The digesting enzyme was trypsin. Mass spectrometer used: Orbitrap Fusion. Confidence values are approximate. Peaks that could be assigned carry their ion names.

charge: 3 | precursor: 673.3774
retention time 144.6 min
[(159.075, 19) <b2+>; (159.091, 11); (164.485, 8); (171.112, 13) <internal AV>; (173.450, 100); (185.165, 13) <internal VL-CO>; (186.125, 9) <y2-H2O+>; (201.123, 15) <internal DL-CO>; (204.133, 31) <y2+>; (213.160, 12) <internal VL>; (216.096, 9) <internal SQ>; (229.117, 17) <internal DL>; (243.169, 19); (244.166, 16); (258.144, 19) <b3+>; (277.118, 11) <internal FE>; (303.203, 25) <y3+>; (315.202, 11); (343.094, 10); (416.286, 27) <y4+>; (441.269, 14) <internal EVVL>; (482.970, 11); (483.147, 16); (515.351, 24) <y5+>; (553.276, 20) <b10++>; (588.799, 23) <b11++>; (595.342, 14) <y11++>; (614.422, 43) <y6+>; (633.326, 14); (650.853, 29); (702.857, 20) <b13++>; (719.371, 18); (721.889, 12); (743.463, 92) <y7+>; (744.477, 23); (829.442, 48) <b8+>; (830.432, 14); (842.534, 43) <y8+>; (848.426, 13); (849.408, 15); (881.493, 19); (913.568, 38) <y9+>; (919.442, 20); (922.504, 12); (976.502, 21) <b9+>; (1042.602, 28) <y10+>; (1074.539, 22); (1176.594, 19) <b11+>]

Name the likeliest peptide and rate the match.
SAVSQKDLFEAVEVVLVGK (99%)

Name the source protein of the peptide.
ATP-dependent zinc metalloprotease FtsH (hflB, A0AA41FBB2, Enterocloster citroniae), residues 396 to 414; it is shared, with other genes numbering 2.

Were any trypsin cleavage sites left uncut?
Missed cleavage count: 1; located after K6.